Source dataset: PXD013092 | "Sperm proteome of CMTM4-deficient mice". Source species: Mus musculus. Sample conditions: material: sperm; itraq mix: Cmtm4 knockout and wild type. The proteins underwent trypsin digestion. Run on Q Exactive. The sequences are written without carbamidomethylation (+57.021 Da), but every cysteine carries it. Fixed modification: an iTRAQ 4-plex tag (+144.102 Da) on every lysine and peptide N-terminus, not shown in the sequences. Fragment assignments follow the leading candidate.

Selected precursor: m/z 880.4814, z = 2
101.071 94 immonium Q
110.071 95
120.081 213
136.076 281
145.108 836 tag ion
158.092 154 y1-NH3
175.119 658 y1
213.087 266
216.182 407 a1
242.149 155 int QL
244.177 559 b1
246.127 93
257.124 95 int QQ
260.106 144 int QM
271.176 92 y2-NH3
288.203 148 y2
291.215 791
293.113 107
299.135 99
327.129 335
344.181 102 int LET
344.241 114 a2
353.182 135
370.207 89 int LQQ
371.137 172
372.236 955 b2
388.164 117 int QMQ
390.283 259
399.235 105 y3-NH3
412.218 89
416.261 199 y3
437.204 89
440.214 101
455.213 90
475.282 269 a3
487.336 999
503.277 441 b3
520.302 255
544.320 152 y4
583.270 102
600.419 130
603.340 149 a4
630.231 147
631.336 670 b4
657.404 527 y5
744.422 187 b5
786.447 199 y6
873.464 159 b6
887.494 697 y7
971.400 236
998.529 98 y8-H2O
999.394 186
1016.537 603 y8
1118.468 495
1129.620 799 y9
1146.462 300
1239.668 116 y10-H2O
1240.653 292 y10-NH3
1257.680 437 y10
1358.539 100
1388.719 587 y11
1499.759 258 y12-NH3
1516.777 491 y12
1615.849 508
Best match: VQMQLETELQQLR
Estimated confidence: 0.99
Modified residues: only the fixed ones; Molecular formula: C72[13C]3H130N21[15N]O24S; Calculated mass: 1758.9420 Da; Mass error: +3.5 ppm; Share of listed intensity explained: 65%; Cleavages seen: 12 of 12; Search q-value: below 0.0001; Protein: Coiled-coil domain-containing protein 136 (Ccdc136, Q3TVA9); Measured neutral mass: 1758.948 Da; Order not fixed by the main ion series: none